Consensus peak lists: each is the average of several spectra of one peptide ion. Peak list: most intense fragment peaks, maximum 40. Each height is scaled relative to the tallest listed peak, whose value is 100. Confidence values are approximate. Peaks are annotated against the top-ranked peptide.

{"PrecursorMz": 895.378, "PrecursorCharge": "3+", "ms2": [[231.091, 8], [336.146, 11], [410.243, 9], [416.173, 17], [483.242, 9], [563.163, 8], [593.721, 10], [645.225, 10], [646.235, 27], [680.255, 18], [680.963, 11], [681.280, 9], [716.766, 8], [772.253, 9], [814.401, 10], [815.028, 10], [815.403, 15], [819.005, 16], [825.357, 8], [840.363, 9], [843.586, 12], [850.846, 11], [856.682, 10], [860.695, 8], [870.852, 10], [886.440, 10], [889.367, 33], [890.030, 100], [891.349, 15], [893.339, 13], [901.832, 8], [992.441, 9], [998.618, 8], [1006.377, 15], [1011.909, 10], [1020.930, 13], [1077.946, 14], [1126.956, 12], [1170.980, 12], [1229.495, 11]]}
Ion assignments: 680.26 is y5, 1006.38 is y8, 850.85 is y13^2, 1077.95 is y17^2, 231.09 is b2, 416.17 is b4, 645.23 is b6, 1011.91 is y16-NH3^2, 889.37 is precursor-H2O^3
Call: ETNANDPLEKYC[Carbamidomethyl]KDNPDSEEC[Carbamidomethyl]R [90%]
Molecular formula: C107H166N32O45S2
Theoretical neutral mass: 2683.1126 Da
Explained intensity: 24%
Residues whose order the peaks leave open: E1-T2, N3-A4, P7-E9, K10-D14, N15-D17, S18-R22

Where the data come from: The sample originates from Zea mays. Precursor fragmentation: CID.